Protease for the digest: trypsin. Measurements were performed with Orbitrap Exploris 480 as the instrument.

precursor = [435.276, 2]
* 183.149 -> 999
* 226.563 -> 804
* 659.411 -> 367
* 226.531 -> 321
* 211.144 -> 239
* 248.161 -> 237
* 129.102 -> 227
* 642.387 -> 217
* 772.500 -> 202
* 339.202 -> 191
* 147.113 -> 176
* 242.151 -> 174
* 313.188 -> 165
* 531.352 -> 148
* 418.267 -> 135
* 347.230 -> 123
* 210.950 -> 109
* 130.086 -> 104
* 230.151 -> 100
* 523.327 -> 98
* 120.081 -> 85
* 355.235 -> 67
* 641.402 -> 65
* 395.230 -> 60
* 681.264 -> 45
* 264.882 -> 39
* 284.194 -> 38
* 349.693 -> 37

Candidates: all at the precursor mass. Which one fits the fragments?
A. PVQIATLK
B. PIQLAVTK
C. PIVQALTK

B
A count of matched b and y ions gives 2 for A, 10 for B and 5 for C.

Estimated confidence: 0.99
Annotation:
y(1)-H2O+	129.102
y(1)-NH3+	130.086
y(1)+	147.113
a(2)+	183.149
b(2)+	211.144
y(2)-H2O+	230.151
internal IQ	242.151
y(2)+	248.161
internal QLA	313.188
b(3)+	339.202
y(3)+	347.230
internal IQL	355.235
y(4)+	418.267
b(5)+	523.327
y(5)+	531.352
y(6)-H2O+	641.402
y(6)-NH3+	642.387
y(6)+	659.411
y(7)+	772.500